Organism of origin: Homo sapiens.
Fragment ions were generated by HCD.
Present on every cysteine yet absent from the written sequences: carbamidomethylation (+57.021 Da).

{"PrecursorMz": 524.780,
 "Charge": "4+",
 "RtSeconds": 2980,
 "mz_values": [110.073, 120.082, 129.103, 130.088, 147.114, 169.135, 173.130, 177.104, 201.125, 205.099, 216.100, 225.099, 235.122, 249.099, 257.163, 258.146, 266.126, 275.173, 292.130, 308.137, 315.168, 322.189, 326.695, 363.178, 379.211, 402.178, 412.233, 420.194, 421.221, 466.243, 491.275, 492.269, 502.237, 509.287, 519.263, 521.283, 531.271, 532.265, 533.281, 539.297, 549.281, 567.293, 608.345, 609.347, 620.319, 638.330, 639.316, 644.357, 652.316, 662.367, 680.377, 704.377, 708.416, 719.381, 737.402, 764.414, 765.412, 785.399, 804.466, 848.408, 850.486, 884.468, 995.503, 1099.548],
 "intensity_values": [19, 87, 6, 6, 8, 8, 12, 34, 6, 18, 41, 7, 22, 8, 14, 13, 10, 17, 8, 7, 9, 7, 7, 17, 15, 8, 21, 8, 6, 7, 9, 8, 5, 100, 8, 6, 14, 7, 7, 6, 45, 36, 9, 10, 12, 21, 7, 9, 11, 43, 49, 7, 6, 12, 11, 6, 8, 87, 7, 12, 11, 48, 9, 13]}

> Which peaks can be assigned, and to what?
147.11 → y1 +K
275.17 → y2 +Q
412.23 → y3 +H
509.29 → y4 +P
638.33 → y5 +E
785.40 → y6 +F
884.47 → y7 +V
765.41 → y13++
379.21 → b3 +IQH
466.24 → b4 +S
567.29 → b5 +T
680.38 → b6 +I
850.49 → b8 +IG
129.10 → y1-H2O
130.09 → y1-NH3
257.16 → y2-H2O
258.15 → y2-NH3
491.28 → y4-H2O
620.32 → y5-H2O
995.50 → y8-NH3
549.28 → b5-H2O
662.37 → b6-H2O
539.30 → a5
177.10 → int GF-CO
205.10 → int GF
216.10 → int SQ
225.10 → int HS
235.12 → int PH
266.13 → int QH
292.13 → int GFS
315.17 → int SQV
363.18 → int PHQ
420.19 → int GFSQ
110.07 → immonium H
120.08 → immonium F

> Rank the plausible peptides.
#1 IQHSTIIGFSQVFEPHQK (secure, 99%)

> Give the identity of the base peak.
At m/z 509.287: y4, corresponding to the last 4 residues (PHQK), charge 1+.

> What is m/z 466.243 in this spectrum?
Assignment for m/z 466.243: b4, i.e. the first 4 residues (IQHS), charge 1+.

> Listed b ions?
b3, b4, b5, b6 and b8.